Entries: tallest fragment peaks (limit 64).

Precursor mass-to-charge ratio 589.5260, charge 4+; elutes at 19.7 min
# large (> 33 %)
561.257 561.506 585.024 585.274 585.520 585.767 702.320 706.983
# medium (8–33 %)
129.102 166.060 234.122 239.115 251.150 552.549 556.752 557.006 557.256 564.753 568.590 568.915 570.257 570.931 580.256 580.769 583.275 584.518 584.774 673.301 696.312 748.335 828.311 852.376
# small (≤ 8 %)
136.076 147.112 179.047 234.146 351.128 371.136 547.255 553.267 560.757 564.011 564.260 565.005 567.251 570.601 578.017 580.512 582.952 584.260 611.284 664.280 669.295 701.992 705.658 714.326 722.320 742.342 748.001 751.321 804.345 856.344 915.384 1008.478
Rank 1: IHSGEKPYEC[Carbamidomethyl]NNC[Carbamidomethyl]GKSFISK (90%)
Error: -1.5 ppm
Bond coverage: 8 of 19
Neutral mass: 2354.075 Da
Stretches of unproven order: G4-E5, P7-Y8, E9-I18
Assignments: 129.102 [y1-H2O]; 136.076 [immonium Y]; 147.112 [y1]; 234.146 [y2]; 251.150 [b2]; 561.257 [y19(4+)]; 561.506 [y19(4+)+i]; 568.590 [y14(3+)]; 585.024 [prec-H2O(4+)]; 585.274 [prec-NH3(4+)]; 585.520 [prec-NH3(4+)+i]; 585.767 [prec-NH3(4+)+2i]; 611.284 [y15(3+)]; 673.301 [y17(3+)]; 702.320 [y18(3+)]; 722.320 [y12(2+)]; 748.001 [y19(3+)]; 748.335 [y19(3+)+i]; 852.376 [y14(2+)]

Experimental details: The spectra were recorded with HCD fragmentation. Material: synthetic peptides.